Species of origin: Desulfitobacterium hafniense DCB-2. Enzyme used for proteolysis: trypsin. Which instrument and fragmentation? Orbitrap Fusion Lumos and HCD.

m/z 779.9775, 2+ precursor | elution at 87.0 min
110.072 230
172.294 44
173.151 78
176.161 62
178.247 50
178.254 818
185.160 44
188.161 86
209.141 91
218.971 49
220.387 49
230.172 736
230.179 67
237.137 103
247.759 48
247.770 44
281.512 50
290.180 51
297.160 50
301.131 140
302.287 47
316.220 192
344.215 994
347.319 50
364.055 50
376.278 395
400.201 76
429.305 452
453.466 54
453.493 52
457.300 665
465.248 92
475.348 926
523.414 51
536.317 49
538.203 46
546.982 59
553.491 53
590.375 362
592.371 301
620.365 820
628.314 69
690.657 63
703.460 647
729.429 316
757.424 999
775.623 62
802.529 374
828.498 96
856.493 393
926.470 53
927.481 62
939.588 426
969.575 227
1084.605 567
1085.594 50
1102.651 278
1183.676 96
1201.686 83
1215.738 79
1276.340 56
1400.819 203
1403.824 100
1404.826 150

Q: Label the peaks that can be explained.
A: 376.278 y(1), 475.348 y(2), 590.375 y(3), 703.460 y(4), 802.529 y(5), 939.588 y(6), 1102.651 y(7), 1215.738 y(8), 344.215 b(1), 457.300 b(2), 620.365 b(3), 757.424 b(4), 856.493 b(5), 969.575 b(6), 1084.605 b(7), 1183.676 b(8), 316.220 a(1), 429.305 a(2), 592.371 a(3), 729.429 a(4), 828.498 a(5), 209.141 int HV-CO, 237.137 int HV, 301.131 int YH, 400.201 int YHV, 465.248 int HVLD, 110.072 imm. H, 230.172 whole tag

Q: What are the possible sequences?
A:
#1 [TMT6plex]-NLYHVLDVK[TMT6plex] [very strong]

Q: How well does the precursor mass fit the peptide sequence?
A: By calculation the m/z is 779.9715, which means an error of +7.7 ppm.

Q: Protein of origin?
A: NADPH-dependent FMN reductase (Dhaf_2817, B8FXC2), residues 150 to 158.

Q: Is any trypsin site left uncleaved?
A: No.

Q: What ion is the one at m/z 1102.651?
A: Ion y(7) is the peak at m/z 1102.651: the last 7 residues (YHVLDVK), charge 1+.